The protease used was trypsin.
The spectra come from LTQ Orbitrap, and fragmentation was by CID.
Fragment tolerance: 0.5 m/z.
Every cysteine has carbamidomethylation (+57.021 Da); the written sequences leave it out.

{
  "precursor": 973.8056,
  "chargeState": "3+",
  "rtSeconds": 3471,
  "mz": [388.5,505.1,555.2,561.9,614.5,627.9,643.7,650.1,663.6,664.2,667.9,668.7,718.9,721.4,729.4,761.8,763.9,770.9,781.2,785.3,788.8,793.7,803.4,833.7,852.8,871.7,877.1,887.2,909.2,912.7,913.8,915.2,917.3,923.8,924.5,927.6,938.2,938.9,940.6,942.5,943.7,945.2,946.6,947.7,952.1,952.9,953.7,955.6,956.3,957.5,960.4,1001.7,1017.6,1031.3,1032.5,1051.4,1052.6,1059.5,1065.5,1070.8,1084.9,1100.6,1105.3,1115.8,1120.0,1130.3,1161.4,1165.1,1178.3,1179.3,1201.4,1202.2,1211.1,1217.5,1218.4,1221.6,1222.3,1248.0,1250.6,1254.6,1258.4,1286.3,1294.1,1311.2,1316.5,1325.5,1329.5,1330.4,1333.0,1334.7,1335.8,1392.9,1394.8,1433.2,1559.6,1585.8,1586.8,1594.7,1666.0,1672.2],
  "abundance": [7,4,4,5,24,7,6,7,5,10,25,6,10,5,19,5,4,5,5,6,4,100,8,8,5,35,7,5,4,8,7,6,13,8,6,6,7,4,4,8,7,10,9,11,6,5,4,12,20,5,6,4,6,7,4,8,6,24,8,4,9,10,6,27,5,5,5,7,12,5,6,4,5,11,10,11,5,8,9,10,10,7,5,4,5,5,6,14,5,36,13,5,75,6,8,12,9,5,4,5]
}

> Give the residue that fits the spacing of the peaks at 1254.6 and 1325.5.
That is a gap of 70.9, so it matches alanine (A) (residue mass 71.0).

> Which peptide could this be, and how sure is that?
NFSEIVIDIFRPYAPNSGM[Oxidation]M[Oxidation]TVEEK
Probability: 0.99
Not ruled out: nothing close

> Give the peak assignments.
956.3 [y8], 1254.6 [y11], 1325.5 [y12], 1585.8 [y14], 793.7 [y14(2+)], 871.7 [y15(2+)], 945.2 [y16(2+)], 1001.7 [y17(2+)], 1059.5 [y18(2+)], 1115.8 [y19(2+)], 1165.1 [y20(2+)], 1221.6 [y21(2+)], 1286.3 [y22(2+)], 803.4 [b7], 1334.7 [b11], 1594.7 [b13], 1666.0 [b14], 833.7 [b14(2+)], 1084.9 [b19(2+)], 1258.4 [b22(2+)], 667.9 [b11(2+) or y17(3+)], 957.5 [y8 13C], 1335.8 [b11 13C], 1586.8 [y14 13C]

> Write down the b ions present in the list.
b7, b11, b13, b14, b19 and b22.

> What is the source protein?
Uncharacterized protein (Tb10.61.3130, Q388M0), residues 534 to 558.

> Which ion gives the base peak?
m/z 793.7 is labelled y14(2+), which refers to the last 14 residues (PYAPNSGMMTVEEK), charge 2+.

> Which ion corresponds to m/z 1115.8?
m/z 1115.8 is y19(2+): the last 19 residues (IDIFRPYAPNSGMMTVEEK), charge 2+.